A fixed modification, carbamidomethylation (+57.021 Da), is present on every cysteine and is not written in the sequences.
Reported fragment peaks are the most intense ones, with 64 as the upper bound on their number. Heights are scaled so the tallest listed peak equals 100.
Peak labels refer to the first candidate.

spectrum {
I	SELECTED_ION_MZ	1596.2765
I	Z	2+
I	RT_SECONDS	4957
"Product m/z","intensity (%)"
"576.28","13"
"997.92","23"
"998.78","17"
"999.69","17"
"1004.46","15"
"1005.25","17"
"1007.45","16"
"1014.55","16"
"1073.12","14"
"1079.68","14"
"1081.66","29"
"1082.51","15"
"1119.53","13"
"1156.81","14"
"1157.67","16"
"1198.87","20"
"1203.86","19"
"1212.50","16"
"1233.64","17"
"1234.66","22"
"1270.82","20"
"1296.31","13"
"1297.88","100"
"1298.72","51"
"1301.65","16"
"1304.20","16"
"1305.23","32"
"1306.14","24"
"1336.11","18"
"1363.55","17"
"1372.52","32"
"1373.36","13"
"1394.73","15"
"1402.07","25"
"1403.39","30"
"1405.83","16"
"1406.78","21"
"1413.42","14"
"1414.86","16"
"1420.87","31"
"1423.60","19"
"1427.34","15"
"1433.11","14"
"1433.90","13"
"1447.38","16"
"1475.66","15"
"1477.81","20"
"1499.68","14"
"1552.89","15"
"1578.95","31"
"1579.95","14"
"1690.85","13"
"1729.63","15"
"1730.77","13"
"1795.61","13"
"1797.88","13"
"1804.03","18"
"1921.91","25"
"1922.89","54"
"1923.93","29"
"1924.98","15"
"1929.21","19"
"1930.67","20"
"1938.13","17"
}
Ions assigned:
576.28  y5
1004.46  y9
1119.53  y10
1156.81  b10
1203.86  y23^2
1234.66  y11
1406.78  y13
1477.81  y14
1578.95  y15
1579.95  y15 M+1
1690.85  y16-NH3
1922.89  y19
1923.93  y19 M+1
Sequence: LVIAYEPIWAIGTGETATADDAQ(deam)EVCGAIR
Probability correct: 85%
Other candidates: none of these, probability 15%
Modified residues: deamidation on Q23 | Elemental formula: C140H219N35O48S | Theoretical neutral mass: 3190.5492 Da | Precursor error: -3.4 ppm | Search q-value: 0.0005 | Protein match: Triosephosphate isomerase (tpiA, U1GGV1) | Location: 169-198 | Taxon: Cutibacterium granulosum | Precursor neutral mass: 3190.538 Da

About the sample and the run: Organism of origin: Cutibacterium granulosum DSM 20700. Proteins were digested with trypsin. The spectra come from Orbitrap Fusion Lumos, and fragmentation was by CID. The fragment scans are low resolution (about ±0.5 m/z).